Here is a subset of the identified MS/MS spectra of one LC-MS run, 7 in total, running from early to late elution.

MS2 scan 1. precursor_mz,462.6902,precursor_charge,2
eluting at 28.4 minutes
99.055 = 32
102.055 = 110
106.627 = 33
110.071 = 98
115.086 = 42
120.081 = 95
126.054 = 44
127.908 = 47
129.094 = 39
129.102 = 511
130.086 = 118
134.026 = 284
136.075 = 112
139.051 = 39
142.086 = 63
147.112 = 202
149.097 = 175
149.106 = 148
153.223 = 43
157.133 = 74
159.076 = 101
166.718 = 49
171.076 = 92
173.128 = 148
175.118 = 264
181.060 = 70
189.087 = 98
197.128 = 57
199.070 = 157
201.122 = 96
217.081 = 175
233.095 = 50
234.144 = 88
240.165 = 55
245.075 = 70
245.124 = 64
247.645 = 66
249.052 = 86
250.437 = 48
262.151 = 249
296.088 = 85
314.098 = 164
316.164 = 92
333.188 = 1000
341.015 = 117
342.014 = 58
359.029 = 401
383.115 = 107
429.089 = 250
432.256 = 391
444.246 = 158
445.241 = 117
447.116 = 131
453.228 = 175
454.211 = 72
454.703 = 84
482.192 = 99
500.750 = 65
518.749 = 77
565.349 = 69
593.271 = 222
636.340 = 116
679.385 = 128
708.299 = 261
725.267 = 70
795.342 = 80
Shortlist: {"ESDC[+58.0055]VASR": "90%"}
Species: [Clostridium] asparagiforme
Assignments: 102.055 (a(1)+); 175.118 (y(1)+); 189.087 (a(2)+); 199.070 (b(2)-H2O+); 217.081 (b(2)+); 245.124 (y(2)-NH3+); 262.151 (y(2)+); 314.098 (b(3)-H2O+); 316.164 (y(3)-NH3+); 333.188 (y(3)+); 432.256 (y(4)+); 593.271 (y(5)+); 708.299 (y(6)+)

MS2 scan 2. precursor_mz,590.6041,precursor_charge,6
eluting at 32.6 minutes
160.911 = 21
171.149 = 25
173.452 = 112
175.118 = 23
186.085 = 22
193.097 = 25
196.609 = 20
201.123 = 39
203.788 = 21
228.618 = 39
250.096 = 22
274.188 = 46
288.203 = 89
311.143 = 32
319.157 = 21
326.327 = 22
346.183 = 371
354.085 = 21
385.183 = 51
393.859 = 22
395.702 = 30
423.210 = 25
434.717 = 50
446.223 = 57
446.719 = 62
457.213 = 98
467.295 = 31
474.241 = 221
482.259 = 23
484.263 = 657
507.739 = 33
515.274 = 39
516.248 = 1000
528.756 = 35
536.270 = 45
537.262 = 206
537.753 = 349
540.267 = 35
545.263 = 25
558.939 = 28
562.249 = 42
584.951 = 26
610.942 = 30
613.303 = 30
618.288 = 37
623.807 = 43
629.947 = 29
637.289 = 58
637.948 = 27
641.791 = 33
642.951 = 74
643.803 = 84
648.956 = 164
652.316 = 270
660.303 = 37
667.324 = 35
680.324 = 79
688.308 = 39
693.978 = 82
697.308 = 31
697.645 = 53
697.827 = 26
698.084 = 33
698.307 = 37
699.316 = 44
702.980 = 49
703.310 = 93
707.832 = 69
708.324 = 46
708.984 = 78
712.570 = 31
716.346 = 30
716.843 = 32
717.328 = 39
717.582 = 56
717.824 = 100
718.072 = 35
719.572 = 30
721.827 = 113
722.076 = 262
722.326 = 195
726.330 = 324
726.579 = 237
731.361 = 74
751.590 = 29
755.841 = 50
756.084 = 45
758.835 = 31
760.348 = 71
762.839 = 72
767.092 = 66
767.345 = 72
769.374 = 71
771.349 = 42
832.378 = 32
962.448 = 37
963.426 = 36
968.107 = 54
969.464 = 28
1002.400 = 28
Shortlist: {"EAARPQHTSQEGQGSHEGGYQGNRPQGGYQGNR": "90%"}
Share of listed intensity explained: 22%; Species: Enterocloster hominis; Order taken from the database: E1-H7, S9-E11, G12-E17, N23-G28, G31-N32
Assignments: 175.118 (y(1)+); 319.157 (y(5)++); 346.183 (y(3)+); 395.702 (b(7)++); 446.223 (b(8)++); 457.213 (y(4)-NH3+); 474.241 (y(4)+); 545.263 (b(10)-NH3++); 610.942 (b(17)+++); 618.288 (b(11)++); 623.807 (y(11)++); 629.947 (b(18)+++); 643.803 (y(12)-NH3++); 648.956 (b(19)+++); 652.316 (y(12)++); 703.310 (b(20)+++); 707.832 (y(13)-NH3++); 716.346 (y(13)++); 716.843 (y(13)++ isotope); 968.107 (b(28)+++)

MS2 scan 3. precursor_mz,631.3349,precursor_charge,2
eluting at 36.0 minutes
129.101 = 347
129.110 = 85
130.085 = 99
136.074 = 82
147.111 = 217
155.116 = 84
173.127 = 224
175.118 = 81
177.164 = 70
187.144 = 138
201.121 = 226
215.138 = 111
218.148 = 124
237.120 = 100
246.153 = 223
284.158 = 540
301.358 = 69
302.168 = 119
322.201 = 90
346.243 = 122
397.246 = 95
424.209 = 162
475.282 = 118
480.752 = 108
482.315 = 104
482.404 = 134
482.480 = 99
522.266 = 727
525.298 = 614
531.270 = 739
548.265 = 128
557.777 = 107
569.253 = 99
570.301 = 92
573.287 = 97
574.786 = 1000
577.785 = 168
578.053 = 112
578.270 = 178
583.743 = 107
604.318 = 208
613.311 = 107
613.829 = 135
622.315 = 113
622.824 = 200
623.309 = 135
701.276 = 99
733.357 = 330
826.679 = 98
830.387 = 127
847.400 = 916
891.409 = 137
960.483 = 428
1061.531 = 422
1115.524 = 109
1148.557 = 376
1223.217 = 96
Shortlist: {"ISTLNEEEKAK": "99%"}
Share of listed intensity explained: 69%; Species: Enterocloster hominis; Order taken from the database: none
Assignments: 129.101 (y(1)-H2O+); 130.085 (y(1)-NH3+); 147.111 (y(1)+); 173.127 (a(2)+); 187.144 (TL-CO internal); 201.121 (b(2)+); 215.138 (TL internal); 218.148 (y(2)+); 284.158 (b(3)-H2O+); 302.168 (b(3)+); 346.243 (y(3)+); 397.246 (b(4)-H2O+); 424.209 (y(7)++); 475.282 (y(4)+); 480.752 (y(8)++); 522.266 (y(9)-H2O++); 531.270 (y(9)++); 574.786 (y(10)++); 604.318 (y(5)+); 622.315 (p-H2O++); 622.824 (p-NH3++); 733.357 (y(6)+); 830.387 (y(7)-NH3+); 847.400 (y(7)+); 960.483 (y(8)+); 1061.531 (y(9)+); 1115.524 (b(10)+); 1148.557 (y(10)+)

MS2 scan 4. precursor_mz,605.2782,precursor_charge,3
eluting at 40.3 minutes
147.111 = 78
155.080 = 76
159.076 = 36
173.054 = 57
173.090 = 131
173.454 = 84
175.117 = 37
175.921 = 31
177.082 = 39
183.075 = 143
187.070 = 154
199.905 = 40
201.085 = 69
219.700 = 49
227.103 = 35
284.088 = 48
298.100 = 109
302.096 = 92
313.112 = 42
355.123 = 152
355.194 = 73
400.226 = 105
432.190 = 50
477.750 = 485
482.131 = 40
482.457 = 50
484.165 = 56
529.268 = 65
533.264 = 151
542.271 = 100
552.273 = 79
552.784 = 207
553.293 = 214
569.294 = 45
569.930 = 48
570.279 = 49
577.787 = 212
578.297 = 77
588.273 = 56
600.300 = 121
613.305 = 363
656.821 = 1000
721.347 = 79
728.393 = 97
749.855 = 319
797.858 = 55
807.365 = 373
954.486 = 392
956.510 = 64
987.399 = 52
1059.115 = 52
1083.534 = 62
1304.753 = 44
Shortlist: {"EADGESAAEPEKAEAPGR": "99%"}
Share of listed intensity explained: 76%; Species: [Clostridium] asparagiforme; Order taken from the database: E1-A2, P10-E11, A15-G17
Assignments: 155.080 (PG internal); 159.076 (SA internal); 173.054 (DG internal); 173.090 (a(2)+); 175.117 (y(1)+); 183.075 (b(2)-H2O+); 187.070 (AD internal); 201.085 (b(2)+); 298.100 (b(3)-H2O+); 302.096 (DGE internal); 355.123 (b(4)-H2O+); 355.194 (PEK internal); 400.226 (y(4)+); 477.750 (y(9)++); 484.165 (b(5)-H2O+); 529.268 (y(5)+); 533.264 (y(10)-H2O++); 542.271 (y(10)++); 577.787 (y(11)++); 600.300 (y(6)+); 613.305 (y(12)++); 656.821 (y(13)++); 721.347 (y(14)++); 728.393 (y(7)+); 749.855 (y(15)++); 807.365 (y(16)++); 954.486 (y(9)+); 1083.534 (y(10)+)

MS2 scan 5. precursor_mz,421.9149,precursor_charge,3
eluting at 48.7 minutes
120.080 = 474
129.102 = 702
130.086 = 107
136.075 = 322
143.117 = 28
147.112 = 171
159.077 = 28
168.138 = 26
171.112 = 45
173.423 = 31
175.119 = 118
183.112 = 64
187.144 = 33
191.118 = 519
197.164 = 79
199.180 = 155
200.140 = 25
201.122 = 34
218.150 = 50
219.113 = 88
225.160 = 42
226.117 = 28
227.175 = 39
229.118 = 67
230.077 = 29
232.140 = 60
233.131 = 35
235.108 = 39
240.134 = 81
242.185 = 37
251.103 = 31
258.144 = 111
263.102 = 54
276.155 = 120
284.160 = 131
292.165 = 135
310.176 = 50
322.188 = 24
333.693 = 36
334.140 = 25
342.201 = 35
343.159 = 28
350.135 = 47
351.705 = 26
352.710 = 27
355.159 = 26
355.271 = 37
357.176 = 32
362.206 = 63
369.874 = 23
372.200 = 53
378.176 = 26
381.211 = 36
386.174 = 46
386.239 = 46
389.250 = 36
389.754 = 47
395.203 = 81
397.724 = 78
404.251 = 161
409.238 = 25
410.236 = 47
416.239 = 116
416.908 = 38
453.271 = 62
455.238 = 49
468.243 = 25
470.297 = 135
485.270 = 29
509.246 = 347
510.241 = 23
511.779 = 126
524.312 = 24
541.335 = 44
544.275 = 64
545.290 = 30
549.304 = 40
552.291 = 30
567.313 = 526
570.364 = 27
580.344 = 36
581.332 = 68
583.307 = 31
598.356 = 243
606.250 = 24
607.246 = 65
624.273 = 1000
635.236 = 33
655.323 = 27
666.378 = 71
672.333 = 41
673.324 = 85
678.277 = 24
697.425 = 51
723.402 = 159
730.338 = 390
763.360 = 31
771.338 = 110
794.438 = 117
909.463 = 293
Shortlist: {"KLIDAGVYKEK": "99%"}
Share of listed intensity explained: 45%; Species: Enterocloster citroniae; Order taken from the database: K1-L2
Assignments: 129.102 (y(1)-H2O+); 130.086 (y(1)-NH3+); 136.075 (immonium Y); 147.112 (y(1)+); 225.160 (b(2)-NH3+); 242.185 (b(2)+); 258.144 (y(2)-H2O+); 276.155 (y(2)+); 284.160 (y(4)++); 333.693 (y(5)++); 342.201 (LID internal); 343.159 (DAGV internal); 355.271 (b(3)+); 357.176 (IDAG internal); 362.206 (y(6)++); 386.239 (y(3)-H2O+); 397.724 (y(7)++); 404.251 (y(3)+); 416.239 (p-NH3+++); 453.271 (b(4)-NH3+); 455.238 (y(8)++); 470.297 (b(4)+); 511.779 (y(9)++); 524.312 (b(5)-NH3+); 541.335 (b(5)+); 549.304 (y(4)-H2O+); 567.313 (y(4)+); 570.364 (a(6)+); 580.344 (b(6)-H2O+); 581.332 (b(6)-NH3+); 598.356 (b(6)+); 666.378 (y(5)+); 697.425 (b(7)+); 723.402 (y(6)+); 794.438 (y(7)+); 909.463 (y(8)+)

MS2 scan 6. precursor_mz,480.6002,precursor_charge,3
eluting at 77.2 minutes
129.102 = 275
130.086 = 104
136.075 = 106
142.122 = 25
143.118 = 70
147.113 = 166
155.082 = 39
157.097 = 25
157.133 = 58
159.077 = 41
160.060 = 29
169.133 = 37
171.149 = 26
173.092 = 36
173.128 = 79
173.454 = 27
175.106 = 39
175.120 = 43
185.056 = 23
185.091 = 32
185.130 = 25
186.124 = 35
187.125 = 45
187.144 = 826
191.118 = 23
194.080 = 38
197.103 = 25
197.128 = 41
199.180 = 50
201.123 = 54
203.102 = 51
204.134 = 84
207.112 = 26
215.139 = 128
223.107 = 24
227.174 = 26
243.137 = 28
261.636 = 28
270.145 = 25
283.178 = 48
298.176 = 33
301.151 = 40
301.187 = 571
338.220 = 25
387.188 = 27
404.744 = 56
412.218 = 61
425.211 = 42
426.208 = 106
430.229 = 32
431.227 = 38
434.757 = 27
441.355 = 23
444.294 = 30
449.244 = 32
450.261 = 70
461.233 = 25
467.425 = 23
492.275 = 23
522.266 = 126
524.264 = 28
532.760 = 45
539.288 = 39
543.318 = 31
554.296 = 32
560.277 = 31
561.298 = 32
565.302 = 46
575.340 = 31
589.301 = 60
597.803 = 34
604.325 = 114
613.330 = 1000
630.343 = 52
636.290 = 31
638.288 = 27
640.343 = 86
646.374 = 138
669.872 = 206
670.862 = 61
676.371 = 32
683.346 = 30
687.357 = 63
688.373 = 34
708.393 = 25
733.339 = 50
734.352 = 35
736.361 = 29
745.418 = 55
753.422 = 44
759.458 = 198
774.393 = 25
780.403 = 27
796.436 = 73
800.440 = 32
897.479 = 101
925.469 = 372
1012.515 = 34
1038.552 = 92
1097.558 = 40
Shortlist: {"TLGRPDLGSLEPGK": "99%"}
Share of listed intensity explained: 56%; Species: Enterocloster hominis; Order taken from the database: G3-D6
Assignments: 129.102 (y(1)-H2O+); 130.086 (y(1)-NH3+); 147.113 (y(1)+); 155.082 (PG internal); 173.128 (SL-CO internal); 186.124 (y(2)-H2O+); 187.144 (a(2)+); 197.128 (b(2)-H2O+); 201.123 (SL internal); 204.134 (y(2)+); 215.139 (b(2)+); 283.178 (y(3)-H2O+); 301.187 (y(3)+); 387.188 (GSLE internal); 412.218 (y(4)-H2O+); 426.208 (GRPD internal); 430.229 (y(4)+); 449.244 (b(9)++); 543.318 (y(5)+); 561.298 (b(11)-H2O++); 604.325 (y(12)-H2O++); 613.330 (y(12)++); 630.343 (y(6)+); 640.343 (b(6)+); 669.872 (y(13)++); 753.422 (b(7)+); 897.479 (b(9)+)

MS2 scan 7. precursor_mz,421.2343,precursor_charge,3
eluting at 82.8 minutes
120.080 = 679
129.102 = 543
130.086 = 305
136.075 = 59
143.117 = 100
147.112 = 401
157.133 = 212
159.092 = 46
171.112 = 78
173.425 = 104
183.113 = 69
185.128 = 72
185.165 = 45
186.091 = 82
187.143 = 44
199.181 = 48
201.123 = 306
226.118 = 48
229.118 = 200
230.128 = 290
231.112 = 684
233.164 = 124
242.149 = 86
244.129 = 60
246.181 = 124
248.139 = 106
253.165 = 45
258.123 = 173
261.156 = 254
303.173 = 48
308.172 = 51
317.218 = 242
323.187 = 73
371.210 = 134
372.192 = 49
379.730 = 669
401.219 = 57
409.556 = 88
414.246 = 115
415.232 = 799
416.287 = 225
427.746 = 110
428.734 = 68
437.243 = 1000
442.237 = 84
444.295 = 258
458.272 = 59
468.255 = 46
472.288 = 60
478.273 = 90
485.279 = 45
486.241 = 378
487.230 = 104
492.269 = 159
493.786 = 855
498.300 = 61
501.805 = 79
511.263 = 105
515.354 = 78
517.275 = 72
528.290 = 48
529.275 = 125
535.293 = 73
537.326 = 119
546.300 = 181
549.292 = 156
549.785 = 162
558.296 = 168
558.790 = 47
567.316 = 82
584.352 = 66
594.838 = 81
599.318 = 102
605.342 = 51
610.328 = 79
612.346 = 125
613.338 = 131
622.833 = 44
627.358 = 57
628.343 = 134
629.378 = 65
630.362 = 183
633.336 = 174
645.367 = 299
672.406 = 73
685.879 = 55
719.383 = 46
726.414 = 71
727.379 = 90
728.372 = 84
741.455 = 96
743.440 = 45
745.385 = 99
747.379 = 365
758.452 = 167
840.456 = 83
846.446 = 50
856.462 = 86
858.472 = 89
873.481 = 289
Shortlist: {"QFLDLVRENK": "99%"}
Share of listed intensity explained: 55%; Species: Enterocloster citroniae; Order taken from the database: R7-E8
Assignments: 120.080 (immonium F); 129.102 (y(1)-H2O+); 130.086 (y(1)-NH3+); 147.112 (y(1)+); 201.123 (LD-CO internal); 229.118 (LD internal); 244.129 (y(2)-NH3+); 248.139 (a(2)+); 258.123 (b(2)-H2O+); 261.156 (y(2)+); 323.187 (y(5)++); 371.210 (b(3)-H2O+); 372.192 (b(3)-NH3+); 379.730 (y(6)++); 415.232 (p-H2O+++); 427.746 (b(7)-H2O++); 428.734 (y(7)-NH3++); 437.243 (y(7)++); 492.269 (b(8)-H2O++); 493.786 (y(8)++); 498.300 (LVRE internal); 528.290 (y(4)-H2O+); 529.275 (y(4)-NH3+); 546.300 (y(4)+); 549.292 (b(9)-H2O++); 549.785 (b(9)-NH3++); 558.296 (b(9)++); 567.316 (y(9)++); 599.318 (b(5)-H2O+); 627.358 (y(5)-H2O+); 628.343 (y(5)-NH3+); 645.367 (y(5)+); 758.452 (y(6)+); 873.481 (y(7)+)

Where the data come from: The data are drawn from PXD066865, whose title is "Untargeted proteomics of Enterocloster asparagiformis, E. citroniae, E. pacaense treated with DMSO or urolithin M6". Sample conditions: material: cell lysate; treatment: vehicle (DMSO); time: 4 h. The digestion used trypsin. Source instrument: Orbitrap Fusion.